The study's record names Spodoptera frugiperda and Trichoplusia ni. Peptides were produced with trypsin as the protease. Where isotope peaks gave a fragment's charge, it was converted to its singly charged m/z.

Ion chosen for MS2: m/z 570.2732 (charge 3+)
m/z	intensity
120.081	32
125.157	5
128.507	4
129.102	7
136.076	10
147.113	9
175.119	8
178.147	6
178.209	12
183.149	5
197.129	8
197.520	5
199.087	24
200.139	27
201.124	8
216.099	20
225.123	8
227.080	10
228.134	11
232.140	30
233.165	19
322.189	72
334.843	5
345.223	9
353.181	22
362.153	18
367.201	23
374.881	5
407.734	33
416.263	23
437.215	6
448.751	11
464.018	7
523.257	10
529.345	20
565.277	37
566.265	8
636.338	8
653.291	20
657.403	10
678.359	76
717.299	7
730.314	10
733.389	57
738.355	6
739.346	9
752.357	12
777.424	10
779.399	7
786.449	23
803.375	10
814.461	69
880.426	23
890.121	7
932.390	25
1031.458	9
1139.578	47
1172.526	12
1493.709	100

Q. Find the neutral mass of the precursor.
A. Neutral mass = 3 × (m/z − 1.00728) = 1707.798 Da.

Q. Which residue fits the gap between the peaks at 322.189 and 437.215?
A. The residue mass of aspartate (D) is 115.027, which matches the gap of 115.026.

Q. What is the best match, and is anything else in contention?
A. SQNERDW[Oxidation]VLQDFR
Match confidence: 90%

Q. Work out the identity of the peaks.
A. [(120.081, "imm(F)"), (175.119, "y(1)"), (216.099, "b(2)"), (322.189, "y(2)"), (437.215, "y(3)"), (565.277, "y(4)"), (678.359, "y(5)"), (730.314, "b(6)"), (738.355, "y(11)-H2O++"), (777.424, "y(6)"), (932.390, "b(7)"), (1031.458, "b(8)"), (1493.709, "y(11)")]